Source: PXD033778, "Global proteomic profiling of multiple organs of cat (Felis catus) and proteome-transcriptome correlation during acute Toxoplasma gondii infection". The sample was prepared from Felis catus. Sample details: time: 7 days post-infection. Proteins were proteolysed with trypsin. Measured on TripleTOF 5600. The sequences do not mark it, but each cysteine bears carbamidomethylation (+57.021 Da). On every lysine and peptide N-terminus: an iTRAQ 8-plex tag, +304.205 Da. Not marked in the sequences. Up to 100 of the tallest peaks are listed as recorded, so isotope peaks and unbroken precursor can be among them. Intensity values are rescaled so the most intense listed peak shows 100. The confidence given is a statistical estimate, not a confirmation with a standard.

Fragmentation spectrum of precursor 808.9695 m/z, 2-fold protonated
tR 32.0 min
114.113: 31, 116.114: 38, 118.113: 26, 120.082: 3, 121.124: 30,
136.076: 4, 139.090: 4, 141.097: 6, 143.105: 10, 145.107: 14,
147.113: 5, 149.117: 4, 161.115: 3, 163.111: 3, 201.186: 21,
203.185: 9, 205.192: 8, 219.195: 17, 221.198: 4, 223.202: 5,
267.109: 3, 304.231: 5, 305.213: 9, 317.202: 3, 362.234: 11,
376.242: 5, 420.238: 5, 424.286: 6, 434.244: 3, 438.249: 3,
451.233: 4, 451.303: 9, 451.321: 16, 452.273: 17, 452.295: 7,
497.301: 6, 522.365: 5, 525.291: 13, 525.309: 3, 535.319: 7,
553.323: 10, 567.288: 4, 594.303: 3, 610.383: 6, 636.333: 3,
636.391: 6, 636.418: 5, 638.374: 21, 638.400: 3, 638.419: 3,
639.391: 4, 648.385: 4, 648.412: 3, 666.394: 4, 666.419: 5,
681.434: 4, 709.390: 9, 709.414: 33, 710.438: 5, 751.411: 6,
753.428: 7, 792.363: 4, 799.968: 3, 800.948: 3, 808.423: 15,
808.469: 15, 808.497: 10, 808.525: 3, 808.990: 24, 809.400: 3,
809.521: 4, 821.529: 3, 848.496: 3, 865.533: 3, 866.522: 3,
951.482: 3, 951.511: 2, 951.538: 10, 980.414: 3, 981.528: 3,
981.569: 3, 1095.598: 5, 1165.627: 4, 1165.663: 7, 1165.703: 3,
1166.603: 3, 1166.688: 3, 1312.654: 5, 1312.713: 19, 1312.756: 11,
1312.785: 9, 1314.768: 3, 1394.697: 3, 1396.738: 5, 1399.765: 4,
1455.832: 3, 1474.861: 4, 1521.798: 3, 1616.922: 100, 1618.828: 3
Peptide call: FTISIDNAK
Assignment confidence: secure, 99%
Alternatives: none found
PTMs: only the fixed ones
Chemical formula: C59[13C]14H121N17[15N]2O21
Error: -9.3 ppm
Explained intensity: 27%
Bonds covered: 8 of 8
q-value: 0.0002
Measured neutral mass: 1615.924 Da
Order taken from the database: none
Ion assignments: tag reporter at 114.113 | tag reporter at 116.114 | tag reporter at 118.113 | cleaved tag at 305.213 | a1 at 424.286 | y1 at 451.321 | b1 at 452.273 | y2 at 522.365 | b2-H2O at 535.319 | b2 at 553.323 | y3 at 636.391 | a3 at 638.419 | b3-H2O at 648.412 | b3 at 666.419 | y4 at 751.411 | b4 at 753.428 | p-H2O(2+) at 799.968 | b5 at 866.522 | y6 at 951.538 | b6 at 981.569 | b7 at 1095.598 | y8 at 1165.663